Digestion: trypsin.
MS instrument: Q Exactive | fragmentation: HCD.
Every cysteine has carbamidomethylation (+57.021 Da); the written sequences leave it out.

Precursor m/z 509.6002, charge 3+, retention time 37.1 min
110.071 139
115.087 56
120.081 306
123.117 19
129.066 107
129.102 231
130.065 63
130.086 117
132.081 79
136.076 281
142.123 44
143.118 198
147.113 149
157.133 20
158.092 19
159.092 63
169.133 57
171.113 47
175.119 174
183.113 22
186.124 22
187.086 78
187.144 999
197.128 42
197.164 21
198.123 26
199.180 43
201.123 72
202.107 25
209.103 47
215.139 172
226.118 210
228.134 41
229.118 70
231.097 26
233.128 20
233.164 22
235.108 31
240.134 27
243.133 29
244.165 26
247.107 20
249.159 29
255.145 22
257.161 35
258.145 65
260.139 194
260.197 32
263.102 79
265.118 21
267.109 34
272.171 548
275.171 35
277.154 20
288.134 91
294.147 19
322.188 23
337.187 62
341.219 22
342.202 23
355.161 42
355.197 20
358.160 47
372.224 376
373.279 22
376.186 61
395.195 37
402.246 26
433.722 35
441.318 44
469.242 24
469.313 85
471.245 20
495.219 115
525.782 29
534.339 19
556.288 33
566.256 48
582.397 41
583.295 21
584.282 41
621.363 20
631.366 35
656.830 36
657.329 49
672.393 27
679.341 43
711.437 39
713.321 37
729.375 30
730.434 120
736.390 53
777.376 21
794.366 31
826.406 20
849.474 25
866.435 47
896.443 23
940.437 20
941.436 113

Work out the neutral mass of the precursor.
1525.779 Da; that is (m/z − 1.00728) times 3.

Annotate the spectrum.
y1 +K	147.113
y2 +Q	275.171
y3 +P	372.224
y6 +ELD	729.375
y7 +H	866.435
y7++	433.722
y8++ +A	469.242
y9++ +L	525.782
y10++ +D	583.295
y11++ +F	656.830
b2 +TL	215.139
y1-H2O	129.102
y1-NH3	130.086
y2-H2O	257.161
y2-NH3	258.145
y3-NH3	355.197
b2-H2O	197.128
a2	187.144
internal-LAH	322.188
internal-ELD	358.160
internal-LFD	376.186
internal-HELD	495.219
Imm-H	110.071
Imm-F	120.081
y11++ isotope	657.329

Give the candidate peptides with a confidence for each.
* TLFDLAHELDPQK (confidence 99%)